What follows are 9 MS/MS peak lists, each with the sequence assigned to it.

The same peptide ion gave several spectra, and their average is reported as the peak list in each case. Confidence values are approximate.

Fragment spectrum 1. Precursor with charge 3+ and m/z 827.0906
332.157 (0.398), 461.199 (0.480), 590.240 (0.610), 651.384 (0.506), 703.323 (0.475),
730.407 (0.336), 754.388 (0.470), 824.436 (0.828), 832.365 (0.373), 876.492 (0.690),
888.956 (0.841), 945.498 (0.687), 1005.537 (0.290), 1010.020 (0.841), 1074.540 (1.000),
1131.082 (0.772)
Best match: SMLEELEGMLEIVEPQPPGKPR
Certainty: 90%
Backbone bonds with an ion: 10 of 21
Peaks accounted for:
b3 332.157
b4 461.199
b5 590.240
y6 651.384
b6 703.323
y13++ 730.407
y20+++ 754.388
y15++ 824.436
b7 832.365
y8 876.492
y16++ 888.956
y17++ 945.498
y9 1005.537
y18++ 1010.020
y19++ 1074.540
y20++ 1131.082

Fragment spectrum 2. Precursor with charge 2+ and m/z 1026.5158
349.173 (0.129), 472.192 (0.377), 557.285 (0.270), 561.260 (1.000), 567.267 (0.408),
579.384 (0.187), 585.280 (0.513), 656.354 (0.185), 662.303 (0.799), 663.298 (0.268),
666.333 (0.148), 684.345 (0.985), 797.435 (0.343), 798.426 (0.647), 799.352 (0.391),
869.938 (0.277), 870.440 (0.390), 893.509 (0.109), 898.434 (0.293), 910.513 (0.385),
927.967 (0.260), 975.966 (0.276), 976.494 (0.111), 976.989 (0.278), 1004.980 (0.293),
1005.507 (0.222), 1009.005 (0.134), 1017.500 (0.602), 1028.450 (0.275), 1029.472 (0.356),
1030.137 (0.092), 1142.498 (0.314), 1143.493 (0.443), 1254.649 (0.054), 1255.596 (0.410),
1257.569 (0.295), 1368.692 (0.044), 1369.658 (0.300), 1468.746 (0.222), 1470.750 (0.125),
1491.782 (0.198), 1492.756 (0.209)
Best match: TPDGTIVLIDEVHTPDSSR
Certainty: 99%
Backbone bonds with an ion: 12 of 18
Peaks accounted for:
y3 349.173
b5 472.192
a6 557.285
y5 561.260
b6-H2O 567.267
b6 585.280
a7 656.354
y6 662.303
y6 13C 663.298
b7-H2O 666.333
b7 684.345
b8 797.435
y7 799.352
y16++ 869.938
y16++ 13C 870.440
y8 898.434
b9 910.513
y18++ 975.966
parent-H2O++ 1017.500
y10 1142.498
y10 13C 1143.493
y11 1255.596
y12 1368.692
b14 1491.782

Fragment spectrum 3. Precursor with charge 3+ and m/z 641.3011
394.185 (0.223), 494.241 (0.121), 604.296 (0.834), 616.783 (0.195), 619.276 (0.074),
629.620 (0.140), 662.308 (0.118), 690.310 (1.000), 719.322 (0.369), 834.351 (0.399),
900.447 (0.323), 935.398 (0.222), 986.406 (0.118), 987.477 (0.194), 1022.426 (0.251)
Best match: SDRPYAPLSTDDPSASSR
Certainty: 90%
Backbone bonds with an ion: 8 of 17
Peaks accounted for:
b7++ 394.185
b9++ 494.241
y6 604.296
y12++ 616.783
b5 619.276
a6 662.308
b6 690.310
y7 719.322
y8 834.351
b8 900.447
y9 935.398
b9 987.477
y10 1022.426

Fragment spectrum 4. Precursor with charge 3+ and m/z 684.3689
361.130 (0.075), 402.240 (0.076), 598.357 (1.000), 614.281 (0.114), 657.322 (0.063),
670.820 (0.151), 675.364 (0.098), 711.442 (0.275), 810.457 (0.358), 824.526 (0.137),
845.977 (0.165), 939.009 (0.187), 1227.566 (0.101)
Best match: SSGEAPN(deam)HIFSVILPVQVR
Certainty: 90%
Backbone bonds with an ion: 6 of 18
Peaks accounted for:
b4 361.130
y3 402.240
y5 598.357
b12++ 614.281
b13++ 670.820
y6 711.442
y14++ 810.457
y7 824.526
y15++ 845.977
b12 1227.566

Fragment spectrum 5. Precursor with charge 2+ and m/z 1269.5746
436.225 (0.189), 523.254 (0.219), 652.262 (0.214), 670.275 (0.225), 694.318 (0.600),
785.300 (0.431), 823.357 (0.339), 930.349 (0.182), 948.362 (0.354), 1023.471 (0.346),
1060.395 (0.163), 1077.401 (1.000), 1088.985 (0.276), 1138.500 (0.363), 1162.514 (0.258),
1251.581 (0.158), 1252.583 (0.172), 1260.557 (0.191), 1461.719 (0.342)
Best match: SGAFGSYDYEPLLDSLEGNSGFGR
Certainty: 90%
Backbone bonds with an ion: 11 of 23
Peaks accounted for:
y4 436.225
y5 523.254
b7-H2O 652.262
b7 670.275
y7 694.318
b8 785.300
y8 823.357
b9-H2O 930.349
b9 948.362
y10 1023.471
b10 1077.401
y11 1138.500
y12 1251.581
y12 13C 1252.583
parent-H2O++ 1260.557
y14 1461.719

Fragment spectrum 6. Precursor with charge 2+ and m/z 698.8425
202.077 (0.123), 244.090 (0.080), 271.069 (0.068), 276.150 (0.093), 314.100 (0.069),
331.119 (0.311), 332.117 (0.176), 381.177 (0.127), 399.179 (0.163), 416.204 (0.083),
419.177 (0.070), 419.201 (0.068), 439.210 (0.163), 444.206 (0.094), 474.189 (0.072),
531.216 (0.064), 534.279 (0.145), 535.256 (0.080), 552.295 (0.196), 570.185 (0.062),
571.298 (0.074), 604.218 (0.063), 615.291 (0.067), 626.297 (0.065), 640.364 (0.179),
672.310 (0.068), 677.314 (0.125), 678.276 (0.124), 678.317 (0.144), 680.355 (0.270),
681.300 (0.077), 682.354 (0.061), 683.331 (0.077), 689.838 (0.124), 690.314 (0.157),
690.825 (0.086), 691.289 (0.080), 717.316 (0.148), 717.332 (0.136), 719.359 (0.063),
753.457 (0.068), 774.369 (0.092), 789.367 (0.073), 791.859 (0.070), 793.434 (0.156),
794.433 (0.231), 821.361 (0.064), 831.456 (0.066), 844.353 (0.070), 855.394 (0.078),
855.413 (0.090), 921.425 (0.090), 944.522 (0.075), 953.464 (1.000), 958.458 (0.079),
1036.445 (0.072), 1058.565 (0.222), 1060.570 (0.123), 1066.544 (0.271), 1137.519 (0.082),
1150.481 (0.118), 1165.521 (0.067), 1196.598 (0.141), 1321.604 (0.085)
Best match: SNEIC(cam)LQLYEK
Certainty: 99%
Backbone bonds with an ion: 8 of 10
Peaks accounted for:
b2 202.077
int(NE) 244.090
y2 276.150
b3-NH3 314.100
b3 331.119
a4 416.204
y3 439.210
b4 444.206
y4-H2O 534.279
y4-NH3 535.256
y4 552.295
b5 604.218
y5 680.355
parent-H2O++ 689.838
parent-NH3++ 690.314
parent-NH3++ 13C 690.825
b6 717.316
y6 793.434
y7 953.464
b8 958.458
y8 1066.544

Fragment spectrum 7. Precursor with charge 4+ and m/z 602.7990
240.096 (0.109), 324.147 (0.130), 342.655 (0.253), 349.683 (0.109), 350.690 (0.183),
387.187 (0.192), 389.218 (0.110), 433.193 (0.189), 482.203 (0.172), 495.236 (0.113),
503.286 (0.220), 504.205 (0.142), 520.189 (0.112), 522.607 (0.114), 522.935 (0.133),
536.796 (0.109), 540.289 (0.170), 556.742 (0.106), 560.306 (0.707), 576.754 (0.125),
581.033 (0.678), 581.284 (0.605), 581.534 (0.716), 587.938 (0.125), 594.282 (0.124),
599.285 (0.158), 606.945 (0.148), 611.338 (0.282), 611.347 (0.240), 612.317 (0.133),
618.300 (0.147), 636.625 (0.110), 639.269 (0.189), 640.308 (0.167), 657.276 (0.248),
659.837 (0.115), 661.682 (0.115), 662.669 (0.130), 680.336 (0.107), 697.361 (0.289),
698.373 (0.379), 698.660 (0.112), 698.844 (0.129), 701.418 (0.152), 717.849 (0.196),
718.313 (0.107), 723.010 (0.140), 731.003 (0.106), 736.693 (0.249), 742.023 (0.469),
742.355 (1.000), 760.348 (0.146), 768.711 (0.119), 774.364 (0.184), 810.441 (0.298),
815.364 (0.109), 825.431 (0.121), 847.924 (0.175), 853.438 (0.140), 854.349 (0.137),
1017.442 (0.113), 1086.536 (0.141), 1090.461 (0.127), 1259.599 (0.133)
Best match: SPGGEQTWHNLEVYLHGVAGTR
Certainty: 99%
Backbone bonds with an ion: 12 of 21
Peaks accounted for:
y4-NH3 387.187
b9-NH3++ 482.203
y5 503.286
y14+++ 522.607
y14+++ 13C 522.935
y10++ 536.796
y6 560.306
y21++++ 581.033
y21++++ 13C 581.284
y21++++ 13C2 581.534
y16+++ 618.300
b7-H2O 639.269
b7 657.276
y7-NH3 680.336
y7 697.361
b13++ 718.313
y19+++ 723.010
y20+++ 742.023
y20+++ 13C 742.355
y21+++ 774.364
y8 810.441

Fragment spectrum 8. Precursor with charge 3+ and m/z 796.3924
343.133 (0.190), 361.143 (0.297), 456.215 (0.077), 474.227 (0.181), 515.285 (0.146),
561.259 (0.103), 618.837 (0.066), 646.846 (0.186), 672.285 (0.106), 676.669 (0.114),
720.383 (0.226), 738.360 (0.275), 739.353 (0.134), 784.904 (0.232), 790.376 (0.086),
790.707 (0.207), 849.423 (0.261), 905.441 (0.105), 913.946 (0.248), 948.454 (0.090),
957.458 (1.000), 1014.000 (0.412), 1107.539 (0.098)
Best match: SSWLSEEEFGGGHIDLKPATAR
Certainty: 90%
Backbone bonds with an ion: 9 of 21
Peaks accounted for:
b3-H2O 343.133
b3 361.143
b4-H2O 456.215
b4 474.227
y5 515.285
b5 561.259
y13++ 646.846
b6-H2O 672.285
y14++ 720.383
y20+++ 738.360
y15++ 784.904
parent-H2O+++ 790.376
parent-NH3+++ 790.707
y16++ 849.423
y17++ 913.946
y18-H2O++ 948.454
y18++ 957.458
y19++ 1014.000

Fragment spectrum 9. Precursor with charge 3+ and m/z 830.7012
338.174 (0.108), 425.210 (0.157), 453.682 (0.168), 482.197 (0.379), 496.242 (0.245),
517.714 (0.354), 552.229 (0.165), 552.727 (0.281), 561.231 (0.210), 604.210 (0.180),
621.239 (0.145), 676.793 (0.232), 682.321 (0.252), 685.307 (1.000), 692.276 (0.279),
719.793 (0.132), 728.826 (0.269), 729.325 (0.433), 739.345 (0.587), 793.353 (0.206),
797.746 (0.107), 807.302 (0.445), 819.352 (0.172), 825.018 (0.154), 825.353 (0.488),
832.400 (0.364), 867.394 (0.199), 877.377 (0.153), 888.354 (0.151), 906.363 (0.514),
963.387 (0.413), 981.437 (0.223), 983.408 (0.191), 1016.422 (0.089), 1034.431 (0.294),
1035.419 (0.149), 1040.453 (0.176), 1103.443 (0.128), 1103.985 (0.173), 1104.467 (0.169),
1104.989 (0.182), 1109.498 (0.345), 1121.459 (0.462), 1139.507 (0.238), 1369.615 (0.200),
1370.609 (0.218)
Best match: QGGC(cam)AFADVGASPYGANQGWASYR
Certainty: 99%
Backbone bonds with an ion: 15 of 23
Peaks accounted for:
y2 338.174
y3 425.210
y4 496.242
b6-NH3 604.210
b6 621.239
y12-NH3++ 676.793
y5 682.321
y12++ 685.307
b7 692.276
y13++ 728.826
y13++ 13C 729.325
y6 739.345
b8 807.302
parent-NH3+++ 825.018
y7 867.394
b9-H2O 888.354
b9 906.363
b10 963.387
y8 981.437
b11-H2O 1016.422
b11 1034.431
b11 13C 1035.419
b12-H2O 1103.443
y10 1109.498
b12 1121.459
y12 1369.615
y12 13C 1370.609

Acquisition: Species sampled: Zea mays. Precursor fragmentation: CID.